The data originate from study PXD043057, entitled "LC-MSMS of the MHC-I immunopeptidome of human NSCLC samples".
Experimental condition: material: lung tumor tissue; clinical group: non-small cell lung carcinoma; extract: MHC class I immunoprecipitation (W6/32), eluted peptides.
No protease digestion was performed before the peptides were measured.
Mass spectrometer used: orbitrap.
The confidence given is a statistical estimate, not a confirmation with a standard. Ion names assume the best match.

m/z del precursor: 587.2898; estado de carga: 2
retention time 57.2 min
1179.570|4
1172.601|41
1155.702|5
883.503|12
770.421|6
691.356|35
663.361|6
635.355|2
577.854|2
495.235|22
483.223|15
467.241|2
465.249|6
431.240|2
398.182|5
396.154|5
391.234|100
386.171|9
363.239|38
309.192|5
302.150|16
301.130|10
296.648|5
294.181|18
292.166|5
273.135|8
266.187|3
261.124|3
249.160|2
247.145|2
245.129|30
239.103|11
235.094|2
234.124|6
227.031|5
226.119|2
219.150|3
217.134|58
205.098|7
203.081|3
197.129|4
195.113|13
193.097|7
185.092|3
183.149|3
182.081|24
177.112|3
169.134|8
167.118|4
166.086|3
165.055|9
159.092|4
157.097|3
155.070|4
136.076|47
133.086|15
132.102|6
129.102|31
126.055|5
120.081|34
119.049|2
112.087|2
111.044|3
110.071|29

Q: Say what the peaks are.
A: 182.081 = y1 +Y, 239.103 = y2 +G, 386.171 = y3 +F, 483.223 = y4 +P, 301.130 = b2 +HY, 398.182 = b3 +P, 495.235 = b4 +P, 296.648 = b5^2 +P, 691.356 = b6 +V, 273.135 = a2, 467.241 = a4, 663.361 = a6, 292.166 = internal-PPP, 294.181 = internal-PPV, 302.150 = internal-PFG, 391.234 = internal-PPPV, 635.355 = internal-PPPVPF, 110.071 = imm(H), 120.081 = imm(F), 136.076 = imm(Y)

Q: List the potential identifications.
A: HYPPPVPFGY (prob. 99%)